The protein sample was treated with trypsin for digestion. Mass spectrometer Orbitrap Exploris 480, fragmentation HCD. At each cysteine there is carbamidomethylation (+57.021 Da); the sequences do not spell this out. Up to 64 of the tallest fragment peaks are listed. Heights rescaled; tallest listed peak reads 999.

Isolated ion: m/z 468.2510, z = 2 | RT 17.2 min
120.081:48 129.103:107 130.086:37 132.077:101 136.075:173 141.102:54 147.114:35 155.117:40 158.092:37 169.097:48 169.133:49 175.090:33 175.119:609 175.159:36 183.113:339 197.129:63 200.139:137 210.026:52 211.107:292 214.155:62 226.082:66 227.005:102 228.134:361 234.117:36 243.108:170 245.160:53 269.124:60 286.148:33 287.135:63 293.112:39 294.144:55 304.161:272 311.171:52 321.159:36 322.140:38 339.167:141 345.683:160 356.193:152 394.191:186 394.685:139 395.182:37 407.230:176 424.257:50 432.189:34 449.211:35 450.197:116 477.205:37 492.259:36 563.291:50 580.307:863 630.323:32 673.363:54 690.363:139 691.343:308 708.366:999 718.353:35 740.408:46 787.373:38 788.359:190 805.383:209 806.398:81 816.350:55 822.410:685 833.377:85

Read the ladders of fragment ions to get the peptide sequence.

At charge 2+, a precursor m/z of 468.2510 gives a neutral mass of 934.487 Da.

y ions, from the C-terminus, starting at water plus a proton (19.018):
y1 175.119: +156.101 = R
y2 304.161: +129.042 = E
y4 580.307: +276.146 = possibly L/I + Y
y5 708.366: +128.059 = Q
y6 822.410: +114.044 = N
Last y -> MH+ (whole peptide): 113.08 = L/I

The b ladder begins at 1.007 (a proton) and is read from the N-terminus:
b2 228.134: +227.127 = possibly A + R, or L/I + N, or Q + V
b3 356.193: +128.059 = Q

Together the steps give LNQ<gap 276.146>ER, with each open stretch written as its mass. L stands for leucine or isoleucine, which have the same mass.

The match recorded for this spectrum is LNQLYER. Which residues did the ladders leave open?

276.146: LY, 276.147 by calculation
The peptide's calculated mass is 934.487 Da.

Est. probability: 99%
Fragment annotation: 136.08 [imm. Y], 158.09 [y1-17], 175.12 [y1], 200.14 [a2], 211.11 [b2-17], 228.13 [b2], 243.11 [internal NQ], 286.15 [y2-18], 287.14 [y2-17], 293.11 [internal YE], 304.16 [y2], 339.17 [b3-17], 345.68 [y5-18^2+], 356.19 [b3], 449.21 [y3-18], 450.20 [y3-17], 580.31 [y4], 690.36 [y5-18], 691.34 [y5-17], 708.37 [y5], 805.38 [y6-17], 822.41 [y6]